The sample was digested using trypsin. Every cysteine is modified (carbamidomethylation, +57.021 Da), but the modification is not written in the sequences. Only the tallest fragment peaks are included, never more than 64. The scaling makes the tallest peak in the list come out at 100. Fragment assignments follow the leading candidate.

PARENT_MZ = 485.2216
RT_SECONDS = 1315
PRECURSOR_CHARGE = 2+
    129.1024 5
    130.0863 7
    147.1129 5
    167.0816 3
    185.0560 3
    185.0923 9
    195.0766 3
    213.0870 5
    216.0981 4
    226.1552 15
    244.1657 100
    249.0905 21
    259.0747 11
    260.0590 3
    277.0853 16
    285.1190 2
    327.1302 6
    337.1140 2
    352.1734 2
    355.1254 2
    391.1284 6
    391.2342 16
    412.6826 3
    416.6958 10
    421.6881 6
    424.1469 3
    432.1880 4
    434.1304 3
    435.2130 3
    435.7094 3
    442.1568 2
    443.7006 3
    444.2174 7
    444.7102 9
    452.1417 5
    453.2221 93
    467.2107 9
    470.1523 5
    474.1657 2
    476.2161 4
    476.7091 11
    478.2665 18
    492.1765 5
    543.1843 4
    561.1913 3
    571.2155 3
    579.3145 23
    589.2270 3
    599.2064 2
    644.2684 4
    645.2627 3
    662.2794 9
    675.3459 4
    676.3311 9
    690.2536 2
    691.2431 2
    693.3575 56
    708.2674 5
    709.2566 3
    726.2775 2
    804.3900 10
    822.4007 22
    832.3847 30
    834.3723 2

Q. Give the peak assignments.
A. 147.1129: y1 | 244.1657: y2 | 391.2342: y3 | 478.2665: y4 | 579.3145: y5 | 693.3575: y6 | 822.4007: y7 | 277.0853: b2 | 391.1284: b3 | 492.1765: b4 | 726.2775: b6 | 129.1024: y1-H2O | 130.0863: y1-NH3 | 226.1552: y2-H2O | 675.3459: y6-H2O | 676.3311: y6-NH3 | 804.3900: y7-H2O | 213.0870: b2-CH4SO | 259.0747: b2-H2O | 327.1302: b3-CH4SO | 474.1657: b4-H2O | 662.2794: b6-CH4SO | 708.2674: b6-H2O | 709.2566: b6-NH3 | 249.0905: a2 | 453.2221: precursor-CH4SO++ | 476.2161: precursor-H2O++ | 476.7091: precursor-NH3++ | 216.0981: internal-NT

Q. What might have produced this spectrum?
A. {"M(+15.99)ENTSFPK": "almost certain"}

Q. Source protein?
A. Uncharacterized protein (cbdbA1422, A0A916NVX9), residues 1 to 8.

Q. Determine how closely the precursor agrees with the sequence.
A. The m/z should be 485.2209 in theory, so the error is +1.4 ppm.

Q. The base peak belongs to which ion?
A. The peak at m/z 244.1657 is assigned to y2, which represents the last 2 residues (PK), charge 1+.